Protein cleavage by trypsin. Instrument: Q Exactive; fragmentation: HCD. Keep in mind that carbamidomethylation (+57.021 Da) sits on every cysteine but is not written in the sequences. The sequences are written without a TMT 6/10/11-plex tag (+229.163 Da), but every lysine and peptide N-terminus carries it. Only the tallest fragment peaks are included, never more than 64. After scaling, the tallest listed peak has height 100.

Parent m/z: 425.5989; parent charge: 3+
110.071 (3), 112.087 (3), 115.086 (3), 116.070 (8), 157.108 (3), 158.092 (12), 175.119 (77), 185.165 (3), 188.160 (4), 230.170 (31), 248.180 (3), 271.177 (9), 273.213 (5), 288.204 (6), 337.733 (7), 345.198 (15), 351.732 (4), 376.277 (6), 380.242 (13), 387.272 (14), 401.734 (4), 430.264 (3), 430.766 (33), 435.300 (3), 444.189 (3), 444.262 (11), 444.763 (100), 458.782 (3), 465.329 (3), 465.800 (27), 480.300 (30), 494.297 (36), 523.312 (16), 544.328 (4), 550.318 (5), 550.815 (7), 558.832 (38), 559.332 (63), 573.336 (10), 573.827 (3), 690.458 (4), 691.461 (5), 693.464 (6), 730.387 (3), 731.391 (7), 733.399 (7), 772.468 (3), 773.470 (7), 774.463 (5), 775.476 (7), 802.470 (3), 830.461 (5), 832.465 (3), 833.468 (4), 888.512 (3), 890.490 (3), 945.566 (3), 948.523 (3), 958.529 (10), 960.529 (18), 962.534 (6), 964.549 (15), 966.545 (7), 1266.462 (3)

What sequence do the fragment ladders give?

The precursor sits at m/z 425.5989 with charge 3+, so the neutral mass is 1273.775 Da.

Start at 19.018 (water plus a proton) and follow the y series from the C-terminus:
y1 175.119: +156.101 = R
y2 288.204: +113.085 = L/I
y3 387.272: +99.068 = V
y? 573.336: +186.064 = a gap that fits W, or A + D, or E + G (order open)
Subtracting the last y ion from MH+: 701.45 = a gap that fits D + K(+229.16), after taking off the terminal +229.16 (order open)

Start at 1.007 (a proton) and follow the b series from the N-terminus:
b1 345.198: +344.191 = D with the terminal +229.16
b? 888.512: +543.314 = an unassigned stretch
Interval from the last b ion to the full peptide (MH+ less H2O): 368.26 = an unassigned stretch

Given the precursor mass, the b ion at 345.198 and the y ion at 573.336 break bonds that are 357.26 apart: K(+229.16)

From these steps alone: DK[186.064]VLR. Each L may be isoleucine.

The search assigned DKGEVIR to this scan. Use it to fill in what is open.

GE weighs 186.064, for the gap of 186.064.
Total: 1273.776 Da calculated, 1273.775 Da from the precursor.

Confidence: very strong
Identified fragments:
b4(2+): 444.763
y1: 175.119
b5(2+): 494.297
tag ion: 230.170
y6(2+): 465.800
b1: 345.198
y3: 387.272
b3(2+): 380.242
y1-17: 158.092
y5: 573.336
y2-17: 271.177
y2: 288.204
int KGE: 544.328
b2(2+): 351.732
imm R-17: 112.087
b4: 888.512
y1-18: 157.108